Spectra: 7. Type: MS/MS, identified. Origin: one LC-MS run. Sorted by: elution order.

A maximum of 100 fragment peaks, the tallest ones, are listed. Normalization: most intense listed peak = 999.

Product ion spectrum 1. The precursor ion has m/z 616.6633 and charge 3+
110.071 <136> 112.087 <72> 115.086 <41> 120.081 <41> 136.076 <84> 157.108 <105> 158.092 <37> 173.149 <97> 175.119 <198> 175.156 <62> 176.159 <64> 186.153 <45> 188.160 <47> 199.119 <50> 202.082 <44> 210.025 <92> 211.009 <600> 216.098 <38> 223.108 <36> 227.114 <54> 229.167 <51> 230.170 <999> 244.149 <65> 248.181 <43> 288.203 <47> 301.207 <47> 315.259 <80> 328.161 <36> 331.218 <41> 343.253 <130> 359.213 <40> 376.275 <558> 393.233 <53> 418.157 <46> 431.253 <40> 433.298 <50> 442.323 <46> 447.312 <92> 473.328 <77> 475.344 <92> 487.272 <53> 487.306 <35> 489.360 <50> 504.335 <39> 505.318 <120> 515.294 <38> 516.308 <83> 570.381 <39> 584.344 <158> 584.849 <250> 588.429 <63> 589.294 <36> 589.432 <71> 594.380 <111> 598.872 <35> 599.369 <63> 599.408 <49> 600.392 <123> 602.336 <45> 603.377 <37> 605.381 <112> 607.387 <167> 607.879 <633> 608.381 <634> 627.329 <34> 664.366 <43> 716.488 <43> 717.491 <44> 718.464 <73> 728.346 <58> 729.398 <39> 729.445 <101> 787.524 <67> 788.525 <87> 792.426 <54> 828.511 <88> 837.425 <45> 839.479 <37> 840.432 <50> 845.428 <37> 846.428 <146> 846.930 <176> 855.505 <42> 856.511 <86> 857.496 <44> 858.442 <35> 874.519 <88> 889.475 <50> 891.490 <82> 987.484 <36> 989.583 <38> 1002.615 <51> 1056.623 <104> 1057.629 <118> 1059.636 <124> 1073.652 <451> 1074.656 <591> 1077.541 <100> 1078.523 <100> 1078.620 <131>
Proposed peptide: [+229.1629]-EQLEEEEEAK[+229.1629]R (0.90)
What each peak is:
230.170 tag ion
175.119 y1
157.108 y1-H2O
112.087 Imm-R-NH3
487.272 b2
840.432 b5-H2O
331.218 a1
431.253 y5++
359.213 b1
729.398 b4
158.092 y1-NH3
987.484 b6
858.442 b5

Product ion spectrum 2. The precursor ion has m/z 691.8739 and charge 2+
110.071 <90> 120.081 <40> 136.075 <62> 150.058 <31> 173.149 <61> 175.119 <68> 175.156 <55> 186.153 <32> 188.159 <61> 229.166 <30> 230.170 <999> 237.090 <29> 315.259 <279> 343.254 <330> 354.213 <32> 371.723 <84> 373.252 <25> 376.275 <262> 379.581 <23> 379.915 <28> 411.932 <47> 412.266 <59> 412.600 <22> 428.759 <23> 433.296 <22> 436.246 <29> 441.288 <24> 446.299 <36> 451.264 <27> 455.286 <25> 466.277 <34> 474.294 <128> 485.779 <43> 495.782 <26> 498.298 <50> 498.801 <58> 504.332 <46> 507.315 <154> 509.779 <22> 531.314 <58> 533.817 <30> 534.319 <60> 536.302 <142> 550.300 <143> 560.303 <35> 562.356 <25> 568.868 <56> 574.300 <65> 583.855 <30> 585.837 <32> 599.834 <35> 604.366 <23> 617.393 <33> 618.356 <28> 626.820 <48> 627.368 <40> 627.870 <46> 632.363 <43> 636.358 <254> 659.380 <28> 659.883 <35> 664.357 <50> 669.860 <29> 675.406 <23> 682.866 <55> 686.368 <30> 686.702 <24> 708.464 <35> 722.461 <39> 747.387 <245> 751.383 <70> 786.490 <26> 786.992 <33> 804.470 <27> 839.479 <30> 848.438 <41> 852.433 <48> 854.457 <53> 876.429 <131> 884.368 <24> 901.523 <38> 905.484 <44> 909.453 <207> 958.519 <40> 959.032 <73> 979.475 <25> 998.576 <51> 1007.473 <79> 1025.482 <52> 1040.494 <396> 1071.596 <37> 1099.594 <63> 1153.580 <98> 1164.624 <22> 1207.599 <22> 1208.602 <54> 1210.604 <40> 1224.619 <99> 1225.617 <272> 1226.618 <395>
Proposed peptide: [+229.1629]-IMGTDEMK[+229.1629] (0.99)
What each peak is:
230.170 tag ion
1040.494 y7
343.254 b1
315.259 a1
376.275 y1
636.358 y3
747.387 b5
909.453 y6
507.315 y2
876.429 b6
474.294 b2
1007.473 b7
751.383 y4
531.314 b3
682.866 precursor-H2O++
852.433 y5
632.363 b4
848.438 a6
446.299 a2
979.475 a7
604.366 a4

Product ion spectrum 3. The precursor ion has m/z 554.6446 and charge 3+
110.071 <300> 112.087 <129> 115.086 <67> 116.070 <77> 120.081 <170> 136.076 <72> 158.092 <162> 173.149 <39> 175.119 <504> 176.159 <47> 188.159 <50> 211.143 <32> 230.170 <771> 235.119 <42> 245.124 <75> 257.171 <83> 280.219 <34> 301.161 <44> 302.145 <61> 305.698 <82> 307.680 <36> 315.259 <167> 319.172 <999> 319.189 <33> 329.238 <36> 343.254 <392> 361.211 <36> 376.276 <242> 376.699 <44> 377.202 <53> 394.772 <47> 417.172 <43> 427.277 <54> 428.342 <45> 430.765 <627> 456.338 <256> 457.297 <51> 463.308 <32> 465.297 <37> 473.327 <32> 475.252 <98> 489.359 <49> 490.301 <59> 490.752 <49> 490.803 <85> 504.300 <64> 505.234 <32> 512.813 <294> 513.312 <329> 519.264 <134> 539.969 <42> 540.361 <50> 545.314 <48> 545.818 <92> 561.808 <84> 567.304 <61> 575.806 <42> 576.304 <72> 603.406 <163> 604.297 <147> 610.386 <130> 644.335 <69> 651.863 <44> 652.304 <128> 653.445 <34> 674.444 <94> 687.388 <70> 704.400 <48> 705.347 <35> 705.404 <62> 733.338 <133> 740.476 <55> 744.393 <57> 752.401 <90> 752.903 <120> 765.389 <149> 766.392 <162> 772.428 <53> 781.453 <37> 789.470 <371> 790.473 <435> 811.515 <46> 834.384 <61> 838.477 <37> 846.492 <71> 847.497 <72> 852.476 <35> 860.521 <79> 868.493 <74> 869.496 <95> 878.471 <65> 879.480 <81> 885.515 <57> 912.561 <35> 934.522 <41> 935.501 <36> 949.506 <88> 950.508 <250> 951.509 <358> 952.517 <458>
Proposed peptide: [+229.1629]-MNEETASLLLRR (0.90)
What each peak is:
230.170 tag ion
175.119 y1
158.092 y1-NH3
604.297 b3
733.338 b4
112.087 Imm-R-NH3
475.252 b2
576.304 a3
834.384 b5
740.476 y6-NH3
427.277 y3-NH3
540.361 y4-NH3
811.515 y7-NH3
465.297 y8++
361.211 b1
705.347 a4
912.561 y8-NH3
653.445 y5-NH3
Likely co-fragmented peptide: [+229.1629]-LIFADGSR, 2+, precursor 554.32. Ions: y3 319.172, b2 456.338, y5 505.234, b3 603.406, y6 652.304, b4 674.444, y7 765.389, b5 789.470, b6 846.492

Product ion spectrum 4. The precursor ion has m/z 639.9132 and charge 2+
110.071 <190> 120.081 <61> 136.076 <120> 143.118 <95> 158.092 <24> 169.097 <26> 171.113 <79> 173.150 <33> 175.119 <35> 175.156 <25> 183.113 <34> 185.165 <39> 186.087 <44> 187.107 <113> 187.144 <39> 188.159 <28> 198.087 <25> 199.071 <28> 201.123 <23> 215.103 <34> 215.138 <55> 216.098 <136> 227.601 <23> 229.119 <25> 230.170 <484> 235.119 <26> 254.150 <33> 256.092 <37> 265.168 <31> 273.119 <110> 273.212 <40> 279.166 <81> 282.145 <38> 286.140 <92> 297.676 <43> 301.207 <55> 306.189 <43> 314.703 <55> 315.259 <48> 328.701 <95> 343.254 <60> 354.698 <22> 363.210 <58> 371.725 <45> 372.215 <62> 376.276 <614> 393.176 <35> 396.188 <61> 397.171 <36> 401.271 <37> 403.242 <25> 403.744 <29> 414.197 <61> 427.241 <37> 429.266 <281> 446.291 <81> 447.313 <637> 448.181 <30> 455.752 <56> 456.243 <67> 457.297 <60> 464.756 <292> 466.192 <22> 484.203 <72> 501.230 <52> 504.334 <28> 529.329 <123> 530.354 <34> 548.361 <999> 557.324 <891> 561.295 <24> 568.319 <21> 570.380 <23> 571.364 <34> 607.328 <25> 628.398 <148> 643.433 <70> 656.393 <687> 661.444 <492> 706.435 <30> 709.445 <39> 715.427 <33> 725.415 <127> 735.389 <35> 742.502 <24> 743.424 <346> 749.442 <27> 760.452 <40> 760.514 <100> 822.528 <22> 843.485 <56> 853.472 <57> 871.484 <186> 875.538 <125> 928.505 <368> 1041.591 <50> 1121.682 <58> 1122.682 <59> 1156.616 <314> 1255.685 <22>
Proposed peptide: [+229.1629]-LNIGYIK[+229.1629] (0.90)
What each peak is:
376.276 y1
230.170 tag ion
136.076 Imm-Y
457.297 b2
343.254 b1
315.259 a1
709.445 y4
570.380 b3
822.528 y5
Likely co-fragmented peptide: [+229.1629]-AQQVSQGLDVLTAK[+229.1629], 3+, precursor 639.38. Ions: b2 429.266, y2 447.313, y3 548.361, b3 557.324, b4 656.393, y4 661.444, b5 743.424, y5 760.514, b6 871.484, y6 875.538, b7 928.505, b8 1041.591, b9 1156.616, b10 1255.685

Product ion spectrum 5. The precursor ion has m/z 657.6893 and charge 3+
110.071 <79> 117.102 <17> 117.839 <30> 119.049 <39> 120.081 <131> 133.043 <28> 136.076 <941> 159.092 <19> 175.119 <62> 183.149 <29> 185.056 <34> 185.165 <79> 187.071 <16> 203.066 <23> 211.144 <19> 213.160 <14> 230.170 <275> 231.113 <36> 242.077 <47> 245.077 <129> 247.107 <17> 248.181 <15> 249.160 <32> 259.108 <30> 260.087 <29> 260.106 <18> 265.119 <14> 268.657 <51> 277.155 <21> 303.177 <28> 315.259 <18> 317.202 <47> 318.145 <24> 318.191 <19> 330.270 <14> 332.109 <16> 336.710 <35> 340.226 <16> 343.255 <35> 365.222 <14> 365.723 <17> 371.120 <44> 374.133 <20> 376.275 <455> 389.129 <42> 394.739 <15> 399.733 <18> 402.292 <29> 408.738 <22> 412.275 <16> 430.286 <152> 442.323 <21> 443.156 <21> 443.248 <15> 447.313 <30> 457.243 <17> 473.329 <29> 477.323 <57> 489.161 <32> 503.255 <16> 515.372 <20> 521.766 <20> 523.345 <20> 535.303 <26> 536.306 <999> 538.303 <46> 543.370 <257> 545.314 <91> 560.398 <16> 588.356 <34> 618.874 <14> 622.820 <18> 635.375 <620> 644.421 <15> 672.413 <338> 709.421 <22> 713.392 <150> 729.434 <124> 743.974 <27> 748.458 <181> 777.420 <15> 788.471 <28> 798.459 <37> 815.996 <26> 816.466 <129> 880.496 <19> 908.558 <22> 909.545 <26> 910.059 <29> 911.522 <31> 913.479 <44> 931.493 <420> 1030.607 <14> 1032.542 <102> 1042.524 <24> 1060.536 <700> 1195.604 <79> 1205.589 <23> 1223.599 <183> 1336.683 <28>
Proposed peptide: [+229.1629]-SILEGSDEYLVC[+57.0215]K[+229.1629] (0.99)
What each peak is:
536.306 y2
136.076 Imm-Y
1060.536 b8
635.375 y3
376.275 y1
931.493 b7
672.413 b4
230.170 tag ion
543.370 b3
1223.599 b9
748.458 y4
430.286 b2
816.466 b6
245.077 DE internal
729.434 b5
1032.542 a8
185.165 LV-CO internal
1195.604 a9
268.657 y2++
317.202 b1
242.077 GSD-H2O internal
913.479 b7-H2O
389.129 EGSD internal
798.459 b6-H2O
185.056 SD-H2O internal
249.160 YL-CO internal
911.522 y5
260.087 GSD internal
402.292 a2
133.043 Imm-C(cam)
1336.683 b10
788.471 a6
1042.524 b8-H2O
1205.589 b9-H2O
203.066 SD internal
277.155 YL internal
515.372 a3
318.191 y3++
260.106 VC[+57.0215] internal
187.071 EG internal
412.275 b2-H2O
332.109 SDE internal
644.421 a4
213.160 LV internal

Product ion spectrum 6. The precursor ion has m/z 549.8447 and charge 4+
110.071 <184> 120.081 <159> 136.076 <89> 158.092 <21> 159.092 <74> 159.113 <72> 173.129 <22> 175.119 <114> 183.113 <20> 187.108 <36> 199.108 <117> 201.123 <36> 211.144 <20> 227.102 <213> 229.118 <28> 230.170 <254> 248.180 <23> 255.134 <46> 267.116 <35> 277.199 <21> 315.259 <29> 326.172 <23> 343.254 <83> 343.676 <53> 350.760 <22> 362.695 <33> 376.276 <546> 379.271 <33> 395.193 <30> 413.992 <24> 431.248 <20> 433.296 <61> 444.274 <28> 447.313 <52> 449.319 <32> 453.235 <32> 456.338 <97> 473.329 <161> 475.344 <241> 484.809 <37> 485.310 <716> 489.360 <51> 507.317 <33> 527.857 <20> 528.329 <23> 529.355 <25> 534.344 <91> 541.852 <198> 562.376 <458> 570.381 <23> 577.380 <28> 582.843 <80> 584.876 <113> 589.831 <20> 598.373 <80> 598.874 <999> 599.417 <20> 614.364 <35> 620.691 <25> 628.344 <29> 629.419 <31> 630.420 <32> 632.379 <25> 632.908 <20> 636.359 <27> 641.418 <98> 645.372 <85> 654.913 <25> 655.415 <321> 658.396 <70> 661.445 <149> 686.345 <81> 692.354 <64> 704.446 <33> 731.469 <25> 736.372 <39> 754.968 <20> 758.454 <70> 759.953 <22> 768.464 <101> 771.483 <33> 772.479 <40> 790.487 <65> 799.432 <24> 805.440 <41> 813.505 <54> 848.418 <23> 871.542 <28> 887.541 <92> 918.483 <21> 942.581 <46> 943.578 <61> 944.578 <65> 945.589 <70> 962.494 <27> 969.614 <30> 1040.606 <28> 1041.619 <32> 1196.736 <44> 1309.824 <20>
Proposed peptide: [+229.1629]-LK[+229.1629]GPDINLPEVSVK[+229.1629] (0.99)
What each peak is:
598.874 b7++
485.310 b5++
376.276 y1
562.376 y3
655.415 b8++
230.170 tag ion
475.344 y2
227.102 PE internal
541.852 b6++
661.445 y4
199.108 PE-CO internal
768.464 b10++
887.541 y6
343.254 b1
159.113 VS-CO internal
790.487 y5
1196.736 b7
772.479 y5-H2O
201.123 DI-CO internal
187.108 VS internal
379.271 b3++
969.614 b5
315.259 a1
229.118 DI internal
444.274 y6++
326.172 PDI internal
350.760 b2++
759.953 b10-NH3++
211.144 LP internal
1309.824 b8

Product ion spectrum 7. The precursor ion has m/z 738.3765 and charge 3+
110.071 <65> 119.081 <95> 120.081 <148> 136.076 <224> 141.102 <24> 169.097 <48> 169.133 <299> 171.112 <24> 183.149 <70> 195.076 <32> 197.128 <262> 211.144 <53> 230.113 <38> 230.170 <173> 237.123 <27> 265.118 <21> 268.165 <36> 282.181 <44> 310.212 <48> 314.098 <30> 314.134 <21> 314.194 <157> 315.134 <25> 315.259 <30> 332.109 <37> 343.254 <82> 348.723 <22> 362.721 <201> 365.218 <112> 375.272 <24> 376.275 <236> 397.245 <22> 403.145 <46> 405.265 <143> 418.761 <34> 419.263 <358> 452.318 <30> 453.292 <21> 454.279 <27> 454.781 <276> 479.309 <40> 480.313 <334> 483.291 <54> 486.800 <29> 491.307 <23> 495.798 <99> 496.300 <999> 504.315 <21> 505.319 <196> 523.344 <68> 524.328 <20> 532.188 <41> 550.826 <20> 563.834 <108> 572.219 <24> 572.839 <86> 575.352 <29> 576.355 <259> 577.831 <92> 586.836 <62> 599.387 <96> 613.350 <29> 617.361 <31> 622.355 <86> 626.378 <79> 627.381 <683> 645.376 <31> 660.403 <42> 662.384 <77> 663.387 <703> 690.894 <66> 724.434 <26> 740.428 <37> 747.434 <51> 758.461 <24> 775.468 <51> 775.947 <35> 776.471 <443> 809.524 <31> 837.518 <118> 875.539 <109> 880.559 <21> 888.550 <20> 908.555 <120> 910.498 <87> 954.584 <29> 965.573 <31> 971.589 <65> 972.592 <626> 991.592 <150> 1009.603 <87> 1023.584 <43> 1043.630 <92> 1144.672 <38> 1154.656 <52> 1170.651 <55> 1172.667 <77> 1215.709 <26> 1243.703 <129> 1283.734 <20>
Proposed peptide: [+42.0106]-SSDAEMAVFGEAAPYLRK[+229.1629] (0.90)
What each peak is:
376.275 y1
136.076 Imm-Y
230.170 tag ion
120.081 Imm-F
690.894 y10++
403.145 b4
532.188 b5
740.428 y11++
332.109 b3
775.947 y12++
617.361 y9++
314.098 b3-H2O
1215.709 y9-H2O
453.292 y5++
888.550 y5-NH3
524.328 y7++
Likely co-fragmented peptide: [+229.1629]-IHFPLATYAPVISAEK[+229.1629], 3+, precursor 739.10. Ions: b2 480.313, y2 505.319, y3 576.355, b3 627.381, y4 663.387, b4 724.434, y5 776.471, b5 837.518, y6 875.539, b6 908.555, y7 972.592, b7 1009.603, y8 1043.630, b8 1172.667, b9 1243.703

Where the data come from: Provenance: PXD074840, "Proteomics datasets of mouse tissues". Species sampled: Mus musculus. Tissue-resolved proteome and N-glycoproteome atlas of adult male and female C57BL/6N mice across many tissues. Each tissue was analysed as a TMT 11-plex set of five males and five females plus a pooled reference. Recorded for this sample: strain: C57BL/6N; sex: male and female mixed in TMT set. The digestion used trypsin. The fragmentation method was HCD, and the measurements were made on Orbitrap Exploris 240.